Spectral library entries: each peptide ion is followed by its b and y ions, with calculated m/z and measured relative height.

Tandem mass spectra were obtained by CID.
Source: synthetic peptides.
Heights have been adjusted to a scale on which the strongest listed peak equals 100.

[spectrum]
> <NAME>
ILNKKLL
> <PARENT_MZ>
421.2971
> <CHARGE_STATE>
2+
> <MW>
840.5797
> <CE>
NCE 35
# M/Z,Rel. Int.,label
132.102,4.0,y1
227.175,30.0,b2
235.160,2.0,b4^2
245.186,12.0,y2
299.208,2.0,b5^2
308.213,18.0,y5^2
341.218,12.0,b3
355.750,66.0,b6^2
364.755,73.0,y6^2
373.281,13.0,y3
469.313,7.0,b4
501.376,15.0,y4
597.408,34.0,b5
615.419,100.0,y5
710.492,18.0,b6
728.503,23.0,y6

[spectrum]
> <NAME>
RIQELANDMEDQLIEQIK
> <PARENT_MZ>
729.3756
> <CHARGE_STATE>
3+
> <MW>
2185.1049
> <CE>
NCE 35
# M/Z,Rel. Int.,label
260.197,2.0,y2
388.255,3.0,y3
398.251,1.0,b3
470.746,2.0,b8^2
517.298,17.0,y4
527.294,2.0,b4
536.266,1.0,b9^2
558.301,1.0,y9^2
600.788,3.0,b10^2
623.821,2.0,y10^2
630.382,13.0,y5
640.378,3.0,b5
658.301,3.0,b11^2
681.334,2.0,y11^2
711.415,17.0,b6
722.330,1.0,b12^2
743.466,4.0,y6
773.875,1.0,y13^2
778.872,23.0,b13^2
825.458,1.0,b7
835.414,26.0,b14^2
871.525,3.0,y7
899.936,11.0,b15^2
940.485,3.0,b8
963.965,16.0,b16^2
986.552,6.0,y8
1020.507,100.0,b17^2
1071.525,1.0,b9
1115.594,2.0,y9
1200.568,1.0,b10

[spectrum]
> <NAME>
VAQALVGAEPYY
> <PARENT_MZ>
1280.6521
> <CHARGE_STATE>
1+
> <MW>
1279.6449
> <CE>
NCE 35
# M/Z,Rel. Int.,label
442.197,2.0,y3
483.293,3.0,b5
582.361,8.0,b6
639.382,3.0,b7
699.298,1.0,y6
710.420,14.0,b8
798.367,6.0,y7
839.462,100.0,b9
911.451,2.0,y8
1099.578,13.0,b11
1110.547,1.0,y10

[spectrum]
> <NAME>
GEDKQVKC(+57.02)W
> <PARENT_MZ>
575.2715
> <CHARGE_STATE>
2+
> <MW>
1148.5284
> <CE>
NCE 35
# M/Z,Rel. Int.,label
187.071,3.0,b2
205.097,8.0,y1
302.098,5.0,b3
365.128,56.0,y2
424.726,30.0,y6^2
430.193,9.0,b4
473.227,72.0,b8^2
482.239,100.0,y7^2
493.223,32.0,y3
558.252,42.0,b5
592.291,14.0,y4
657.320,46.0,b6
720.350,14.0,y5
785.415,28.0,b7
848.445,5.0,y6
945.446,7.0,b8
963.472,11.0,y7